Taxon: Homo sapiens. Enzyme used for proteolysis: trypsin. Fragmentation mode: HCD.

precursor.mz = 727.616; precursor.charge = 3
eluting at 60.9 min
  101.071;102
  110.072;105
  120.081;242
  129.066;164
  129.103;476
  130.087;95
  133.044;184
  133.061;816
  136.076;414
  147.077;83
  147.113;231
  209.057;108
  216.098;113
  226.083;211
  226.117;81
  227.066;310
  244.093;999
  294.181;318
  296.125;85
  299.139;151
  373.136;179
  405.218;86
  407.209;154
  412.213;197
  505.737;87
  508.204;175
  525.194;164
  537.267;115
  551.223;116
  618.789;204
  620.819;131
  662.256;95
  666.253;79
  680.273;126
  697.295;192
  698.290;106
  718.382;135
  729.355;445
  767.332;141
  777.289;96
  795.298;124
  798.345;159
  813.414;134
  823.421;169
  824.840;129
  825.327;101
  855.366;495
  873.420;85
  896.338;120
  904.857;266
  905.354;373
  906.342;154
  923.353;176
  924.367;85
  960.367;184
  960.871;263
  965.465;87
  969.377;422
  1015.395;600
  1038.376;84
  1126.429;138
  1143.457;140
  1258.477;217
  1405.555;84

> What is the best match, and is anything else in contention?
DQEC(cam)DKFN(deam)QC(cam)GTC(cam)NEFK [confident, 98%]

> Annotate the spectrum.
  244.09 b2+
  1015.40 y8+
  855.37 y7+
  129.10 y1-H2O+
  969.38 y15++
  905.35 b7-H2O+
  294.18 y2+
  227.07 b2-NH3+
  904.86 y14++
  960.87 y15-NH3++
  120.08 imm(F)
  147.11 y1+
  1258.48 y10+
  226.08 b2-H2O+
  697.30 y5+
  133.04 imm(C(cam))
  960.37 y15-H2O++
  373.14 b3+
  923.35 b7+
  508.20 y8++
  798.35 y6+
  767.33 y12++
  1143.46 y9+
  1126.43 y9-NH3+
  824.84 y13++
  680.27 y5-NH3+
  896.34 y14-NH3++
  537.27 y4+
  216.10 a2+
  101.07 imm(Q)
  130.09 y1-NH3+
  1038.38 b8+
  1405.56 y11+

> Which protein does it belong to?
Cathepsin Z (CTSZ, Q9UBR2), residues 161 to 177.

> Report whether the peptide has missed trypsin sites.
Total missed: 1 (after K6).

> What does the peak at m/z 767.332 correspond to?
The signal at m/z 767.332 is annotated y12++: the last 12 residues (KFNQCGTCNEFK), charge 2+.

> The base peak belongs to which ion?
That's b2+ at m/z 244.093, in other words the first 2 residues (DQ), charge 1+.